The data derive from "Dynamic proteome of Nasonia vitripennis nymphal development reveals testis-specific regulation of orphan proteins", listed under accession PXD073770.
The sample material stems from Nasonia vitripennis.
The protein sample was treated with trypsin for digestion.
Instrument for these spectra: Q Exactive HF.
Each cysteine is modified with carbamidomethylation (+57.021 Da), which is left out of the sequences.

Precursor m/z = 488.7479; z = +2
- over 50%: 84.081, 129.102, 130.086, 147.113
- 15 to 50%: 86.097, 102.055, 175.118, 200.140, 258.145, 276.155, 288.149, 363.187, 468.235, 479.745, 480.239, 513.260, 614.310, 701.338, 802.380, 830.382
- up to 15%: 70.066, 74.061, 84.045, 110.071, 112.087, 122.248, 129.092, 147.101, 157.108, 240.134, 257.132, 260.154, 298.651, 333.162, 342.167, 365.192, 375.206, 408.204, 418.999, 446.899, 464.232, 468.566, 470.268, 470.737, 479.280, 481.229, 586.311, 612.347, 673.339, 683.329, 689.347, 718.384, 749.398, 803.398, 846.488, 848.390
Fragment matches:
147.11 → y1
276.16 → y2
363.19 → y3
464.23 → y4
689.35 → y6
288.15 → b2
513.26 → b4
257.13 → b4(2+)
614.31 → b5
701.34 → b6
830.38 → b7
129.10 → y1-H2O
130.09 → y1-NH3
258.15 → y2-H2O
802.38 → y7-H2O
298.65 → b5-H2O(2+)
683.33 → b6-H2O
342.17 → b6-H2O(2+)
260.15 → a2
586.31 → a5
479.75 → precursor-H2O(2+)
480.24 → precursor-NH3(2+)
70.07 → immonium P
74.06 → immonium T
84.05 → immonium E-H2O
84.08 → immonium K-NH3
102.06 → immonium E
112.09 → immonium R-NH3
Top hit: RMPQTSEK
Certainty: 0.99
Close rivals: none found
PTMs: none
Molecular formula: C39H69N13O14S
Calculated monoisotopic mass: 975.4808 Da
Mass error: +0.5 ppm
Matched intensity: 75%
Backbone bonds with an ion: 5 of 7
Protein: Protein ROP (100119538, A0A7M7LJ98)
Position in protein: 315-322
Observed mass: 975.481 Da
Order not shown by the fragments: R1-M2, P3-Q4